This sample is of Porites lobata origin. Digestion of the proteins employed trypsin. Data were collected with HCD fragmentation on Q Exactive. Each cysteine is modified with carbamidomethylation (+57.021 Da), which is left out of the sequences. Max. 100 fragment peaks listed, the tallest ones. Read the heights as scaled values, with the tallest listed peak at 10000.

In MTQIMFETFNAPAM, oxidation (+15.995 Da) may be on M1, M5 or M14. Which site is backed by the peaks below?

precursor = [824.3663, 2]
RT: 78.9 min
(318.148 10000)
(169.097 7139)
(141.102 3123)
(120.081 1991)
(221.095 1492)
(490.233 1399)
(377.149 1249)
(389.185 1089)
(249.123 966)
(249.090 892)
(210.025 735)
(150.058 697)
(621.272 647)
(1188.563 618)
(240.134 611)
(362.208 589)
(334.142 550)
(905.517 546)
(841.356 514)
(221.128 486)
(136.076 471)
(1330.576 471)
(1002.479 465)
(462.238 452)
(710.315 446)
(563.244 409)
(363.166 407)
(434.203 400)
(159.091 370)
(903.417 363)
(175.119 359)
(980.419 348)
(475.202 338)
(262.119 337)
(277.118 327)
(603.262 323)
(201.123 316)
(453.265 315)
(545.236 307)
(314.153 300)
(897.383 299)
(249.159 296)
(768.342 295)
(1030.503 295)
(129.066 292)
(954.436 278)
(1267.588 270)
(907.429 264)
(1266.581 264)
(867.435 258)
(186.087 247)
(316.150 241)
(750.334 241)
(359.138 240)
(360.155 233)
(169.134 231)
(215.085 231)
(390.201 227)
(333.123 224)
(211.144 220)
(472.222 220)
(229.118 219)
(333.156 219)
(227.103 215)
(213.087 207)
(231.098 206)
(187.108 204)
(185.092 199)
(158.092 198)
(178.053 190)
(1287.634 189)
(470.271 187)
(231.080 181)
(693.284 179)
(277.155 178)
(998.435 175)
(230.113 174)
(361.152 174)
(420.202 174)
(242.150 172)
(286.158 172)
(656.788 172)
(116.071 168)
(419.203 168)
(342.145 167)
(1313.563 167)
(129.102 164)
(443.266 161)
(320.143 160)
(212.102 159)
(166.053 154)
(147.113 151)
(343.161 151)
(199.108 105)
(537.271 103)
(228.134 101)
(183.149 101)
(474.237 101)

A fit to b2 at 249.090, b3 at 377.149 and b4 at 490.233 is obtained with M1 and not with M5. ion(s): y2 at 221.095, y3 at 318.148 and b4 at 490.233 | fits: M1 | does not fit: M14. The residue carrying it is M1: M[+15.9949]TQIMFETFNAPAM.

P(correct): 0.99
Assigned peaks:
- immonium F, 120.081
- internal-AP-CO, 141.102
- y1, 150.058
- internal-NA-CO, 158.092
- internal-AP, 169.097
- b2-CH4SO, 185.092
- internal-NA, 186.087
- internal-TQ-H2O, 212.102
- internal-ET-H2O, 213.087
- y2, 221.095
- internal-TF-CO, 221.128
- internal-TQ, 230.113
- b2-H2O, 231.080
- internal-ET, 231.098
- internal-APA, 240.134
- internal-QI, 242.150
- b2, 249.090
- internal-TF, 249.123
- internal-FN, 262.119
- internal-FE, 277.118
- y3, 318.148
- internal-FNA, 333.156
- b3-H2O, 359.138
- internal-TFN, 363.166
- b3, 377.149
- y4, 389.185
- internal-TFNA, 434.203
- a4, 462.238
- b4-H2O, 472.222
- internal-TQIM, 474.237
- b4, 490.233
- b5-H2O, 603.262
- b5, 621.272
- b6-H2O, 750.334
- b6, 768.342
- b7, 897.383
- b8-H2O, 980.419
- b8, 998.435
- b11-CH4SO, 1266.581
- b11-CH4SO M+1, 1267.588
- b11-NH3, 1313.563
- b11, 1330.576